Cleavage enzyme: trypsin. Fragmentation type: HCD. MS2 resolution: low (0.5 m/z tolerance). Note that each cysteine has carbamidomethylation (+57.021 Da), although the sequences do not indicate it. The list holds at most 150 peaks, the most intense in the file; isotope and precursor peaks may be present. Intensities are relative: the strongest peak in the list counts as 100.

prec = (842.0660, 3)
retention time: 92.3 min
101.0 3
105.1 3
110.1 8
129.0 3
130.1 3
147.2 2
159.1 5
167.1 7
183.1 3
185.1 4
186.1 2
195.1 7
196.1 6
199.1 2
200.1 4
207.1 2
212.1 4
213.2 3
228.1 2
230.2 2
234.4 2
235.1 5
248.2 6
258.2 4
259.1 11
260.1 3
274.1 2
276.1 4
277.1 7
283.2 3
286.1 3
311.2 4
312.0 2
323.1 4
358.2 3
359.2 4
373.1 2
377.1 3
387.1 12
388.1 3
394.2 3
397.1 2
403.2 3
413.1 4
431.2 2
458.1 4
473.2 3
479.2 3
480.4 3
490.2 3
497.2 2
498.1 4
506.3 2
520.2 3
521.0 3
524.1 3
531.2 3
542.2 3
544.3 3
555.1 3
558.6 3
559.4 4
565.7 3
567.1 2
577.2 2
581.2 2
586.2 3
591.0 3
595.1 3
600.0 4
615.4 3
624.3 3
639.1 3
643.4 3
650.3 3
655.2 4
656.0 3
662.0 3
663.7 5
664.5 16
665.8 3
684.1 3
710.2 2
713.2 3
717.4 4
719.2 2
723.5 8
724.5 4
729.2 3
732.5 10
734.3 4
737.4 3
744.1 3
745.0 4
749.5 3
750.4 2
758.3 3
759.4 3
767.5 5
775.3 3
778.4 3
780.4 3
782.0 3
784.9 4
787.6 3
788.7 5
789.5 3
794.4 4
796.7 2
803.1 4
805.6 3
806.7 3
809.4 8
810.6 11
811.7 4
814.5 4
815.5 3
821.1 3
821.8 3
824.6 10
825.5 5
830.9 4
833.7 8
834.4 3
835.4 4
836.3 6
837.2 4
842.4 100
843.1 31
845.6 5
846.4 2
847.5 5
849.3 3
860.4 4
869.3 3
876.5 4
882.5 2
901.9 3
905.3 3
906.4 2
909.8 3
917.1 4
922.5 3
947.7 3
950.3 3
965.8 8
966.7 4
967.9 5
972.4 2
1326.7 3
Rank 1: EM[Oxidation]QADDELLHPLGPDDKNIETK
Confidence: confident, 99%
Modifications: oxidation on M2
Calculated monoisotopic mass: 2523.1799 Da
Matched intensity: 16%
Bond coverage: 12 of 21
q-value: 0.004
Observed mass: 2523.176 Da
Order taken from the database: E1-M2, Q3-D5, D6-E7, L9-H10, L12-P14, K17-N18, I19-E20
Fragment annotation: y1 at 147.2 | y2 at 248.2 | y4 at 490.2 | y6 at 732.5 | y7 at 847.5 | y11++ at 615.4 | y12 at 1326.7 | y12++ at 663.7 | y14++ at 788.7 | y15++ at 845.6 | y17++ at 967.9 | b2 at 277.1 | b7 at 835.4 | b10++ at 600.0 | b14++ at 782.0 | b2-H2O at 259.1 | b3-H2O at 387.1 | precursor-H2O+++ at 836.3 | imm(H) at 110.1 | b3-H2O M+1 at 388.1